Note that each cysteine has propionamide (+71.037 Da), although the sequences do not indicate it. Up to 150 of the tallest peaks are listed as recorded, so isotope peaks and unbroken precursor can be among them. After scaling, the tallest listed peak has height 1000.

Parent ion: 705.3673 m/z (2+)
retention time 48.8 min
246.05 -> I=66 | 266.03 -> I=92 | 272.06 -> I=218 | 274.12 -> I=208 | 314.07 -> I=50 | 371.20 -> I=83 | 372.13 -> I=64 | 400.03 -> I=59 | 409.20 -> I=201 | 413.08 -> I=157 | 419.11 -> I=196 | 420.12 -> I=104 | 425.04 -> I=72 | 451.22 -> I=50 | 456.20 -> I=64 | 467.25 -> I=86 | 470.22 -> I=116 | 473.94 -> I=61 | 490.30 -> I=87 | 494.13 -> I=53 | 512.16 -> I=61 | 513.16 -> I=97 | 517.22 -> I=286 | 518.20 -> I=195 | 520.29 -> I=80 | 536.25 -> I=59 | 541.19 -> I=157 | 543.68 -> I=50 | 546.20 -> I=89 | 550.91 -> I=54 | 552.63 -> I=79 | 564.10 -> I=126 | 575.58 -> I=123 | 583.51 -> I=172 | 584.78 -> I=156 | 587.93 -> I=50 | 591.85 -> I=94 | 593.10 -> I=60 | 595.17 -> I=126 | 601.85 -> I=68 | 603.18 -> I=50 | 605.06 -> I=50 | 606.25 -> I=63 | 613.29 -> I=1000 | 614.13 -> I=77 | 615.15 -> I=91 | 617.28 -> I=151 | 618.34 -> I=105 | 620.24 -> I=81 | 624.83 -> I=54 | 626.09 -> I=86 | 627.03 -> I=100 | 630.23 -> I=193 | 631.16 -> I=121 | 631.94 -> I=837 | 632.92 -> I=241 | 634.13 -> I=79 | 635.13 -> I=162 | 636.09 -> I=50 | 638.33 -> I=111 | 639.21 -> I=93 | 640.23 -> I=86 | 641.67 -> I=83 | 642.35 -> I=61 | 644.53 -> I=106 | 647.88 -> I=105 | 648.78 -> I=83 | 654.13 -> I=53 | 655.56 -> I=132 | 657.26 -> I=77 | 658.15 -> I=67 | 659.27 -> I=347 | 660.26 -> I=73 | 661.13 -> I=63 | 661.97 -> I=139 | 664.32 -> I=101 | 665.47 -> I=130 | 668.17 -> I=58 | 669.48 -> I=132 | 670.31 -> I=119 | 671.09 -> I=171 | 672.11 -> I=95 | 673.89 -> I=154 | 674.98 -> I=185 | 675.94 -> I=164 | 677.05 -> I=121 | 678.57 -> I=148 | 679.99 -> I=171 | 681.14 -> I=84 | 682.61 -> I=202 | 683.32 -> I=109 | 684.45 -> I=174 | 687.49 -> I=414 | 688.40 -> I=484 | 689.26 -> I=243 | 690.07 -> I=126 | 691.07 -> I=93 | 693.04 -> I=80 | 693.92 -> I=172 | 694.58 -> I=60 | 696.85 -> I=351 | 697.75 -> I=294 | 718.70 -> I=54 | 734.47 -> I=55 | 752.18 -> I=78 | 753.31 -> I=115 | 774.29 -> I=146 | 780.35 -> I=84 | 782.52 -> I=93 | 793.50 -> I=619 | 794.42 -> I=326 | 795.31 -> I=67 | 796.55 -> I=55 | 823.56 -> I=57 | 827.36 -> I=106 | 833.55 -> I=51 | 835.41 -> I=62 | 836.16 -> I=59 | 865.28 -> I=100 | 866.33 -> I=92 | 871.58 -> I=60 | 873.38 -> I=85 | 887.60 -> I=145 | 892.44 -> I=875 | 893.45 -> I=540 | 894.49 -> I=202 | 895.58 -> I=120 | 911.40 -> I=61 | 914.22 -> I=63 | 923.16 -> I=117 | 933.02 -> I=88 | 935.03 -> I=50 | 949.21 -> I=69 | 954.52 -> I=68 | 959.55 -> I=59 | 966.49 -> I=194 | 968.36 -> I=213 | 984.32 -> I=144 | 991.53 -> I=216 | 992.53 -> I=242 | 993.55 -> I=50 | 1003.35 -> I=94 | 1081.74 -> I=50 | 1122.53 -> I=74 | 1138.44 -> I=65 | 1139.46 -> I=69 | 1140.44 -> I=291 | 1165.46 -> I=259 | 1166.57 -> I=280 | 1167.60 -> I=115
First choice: FPCVVYINEVR
Estimated confidence: 99%
PTMs: only the fixed ones
Precursor error: +1.9 ppm
Share of listed intensity explained: 26%
Organism: Mus musculus
Interpreted peaks: 274.12 [y(2)] | 419.11 [b(3)] | 517.22 [y(4)] | 518.20 [b(4)] | 613.29 [y(5)-NH3] | 614.13 [y(5)-NH3 isotope] | 617.28 [b(5)] | 630.23 [y(5)] | 631.94 [y(10) 2+] | 780.35 [b(6)] | 793.50 [y(6)] | 794.42 [y(6) isotope] | 892.44 [y(7)] | 991.53 [y(8)] | 1165.46 [y(9)]

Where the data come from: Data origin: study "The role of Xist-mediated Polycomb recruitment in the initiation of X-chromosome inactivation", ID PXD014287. The biological source of the sample is Mus musculus. Sample conditions: strain: male embryonic stem cells, Xist-TetOP; material: differentiating embryonic stem cells; treatment: doxycycline (Xist induction); dose: 1.5 µg/ml; time: day 3 of differentiation; medium: LIF withdrawal differentiation medium (DMEM, 10% FBS); extract: Xist ChIRP pull-down, SDS-PAGE separated. The sample was digested using trypsin. The mass spectrometer used for acquisition was LTQ Orbitrap Velos. Fragments were measured at unit resolution, so match them within 0.5 m/z.